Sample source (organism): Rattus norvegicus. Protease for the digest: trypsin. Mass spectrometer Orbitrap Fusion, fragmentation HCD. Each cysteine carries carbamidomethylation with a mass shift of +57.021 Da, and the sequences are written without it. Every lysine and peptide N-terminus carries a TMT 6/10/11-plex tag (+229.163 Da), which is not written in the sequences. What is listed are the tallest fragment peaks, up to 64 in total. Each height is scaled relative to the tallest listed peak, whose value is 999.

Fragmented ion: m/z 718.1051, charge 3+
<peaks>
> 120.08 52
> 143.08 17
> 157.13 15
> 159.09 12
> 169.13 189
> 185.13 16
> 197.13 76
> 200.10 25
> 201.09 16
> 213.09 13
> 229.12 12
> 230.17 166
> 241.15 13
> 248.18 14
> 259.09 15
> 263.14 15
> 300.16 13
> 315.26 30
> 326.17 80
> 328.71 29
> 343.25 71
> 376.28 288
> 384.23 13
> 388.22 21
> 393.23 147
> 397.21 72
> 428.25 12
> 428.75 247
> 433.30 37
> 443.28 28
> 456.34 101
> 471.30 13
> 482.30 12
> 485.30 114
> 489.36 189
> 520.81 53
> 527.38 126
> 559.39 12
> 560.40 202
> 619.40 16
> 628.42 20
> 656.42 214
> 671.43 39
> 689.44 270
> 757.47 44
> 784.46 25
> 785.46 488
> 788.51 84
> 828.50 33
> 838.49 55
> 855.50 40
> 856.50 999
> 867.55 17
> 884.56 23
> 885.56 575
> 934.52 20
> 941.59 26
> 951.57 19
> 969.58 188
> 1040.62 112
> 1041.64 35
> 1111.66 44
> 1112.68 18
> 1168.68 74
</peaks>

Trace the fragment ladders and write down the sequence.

The precursor has m/z 718.1051 and charge 3+, which gives a neutral mass of 2151.293 Da.

y series, read from the C-terminus, starting from water plus a proton (19.018):
y1 376.28: +357.26 = K(+229.16)
y2 489.36: +113.08 = L/I
y3 560.40: +71.04 = A
y4 689.44: +129.04 = E
y5 788.51: +99.07 = V
y6 885.56: +97.05 = P
y8 1041.64: +156.08 = a gap that may be G + V (this step gives no order)
Taking the last y ion from MH+ leaves 1110.66 = an unresolved gap

Take a proton (1.007) as the start and read the b series from the N-terminus:
b1 343.25: +342.24 = L/I with the terminal +229.16
b2 456.34: +113.09 = L/I
b3 527.38: +71.04 = A
b4 656.42: +129.04 = E
b5 785.46: +129.04 = E
b6 856.50: +71.04 = A
b7 969.58: +113.08 = L/I
b8 1040.62: +71.04 = A
b9 1111.66: +71.04 = A
b10 1168.68: +57.02 = G

Given the precursor mass, the b ion at 1168.68 and the y ion at 885.56 break bonds that are 99.07 apart: V

The matched peptide is IIAEEAIAAGVPVEALK, calculated mass 2151.292 Da. These steps cannot tell L from I.

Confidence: high
Fragment matches: 856.50 is b6, 885.56 is y6, 785.46 is b5, 376.28 is y1, 689.44 is y4, 656.42 is b4, 560.40 is y3, 169.13 is VP-CO internal, 489.36 is y2, 969.58 is b7, 230.17 is intact tag, 527.38 is b3, 1040.62 is b8, 456.34 is b2, 788.51 is y5, 326.17 is PVE internal, 197.13 is VP internal, 1168.68 is b10, 397.21 is PVEA internal, 343.25 is b1, 838.49 is b6-H2O, 1111.66 is b9, 757.47 is a5, 671.43 is y4-H2O, 1041.64 is y8, 828.50 is a6, 315.26 is a1, 443.28 is y6(2+), 941.59 is a7, 200.10 is AAG internal, 628.42 is a4, 951.57 is b7-H2O, 867.55 is y6-H2O, 143.08 is AA internal, 185.13 is IA internal, 201.09 is AE internal, 157.13 is IA-CO internal, 259.09 is EE internal, 300.16 is VEA internal, 229.12 is VE internal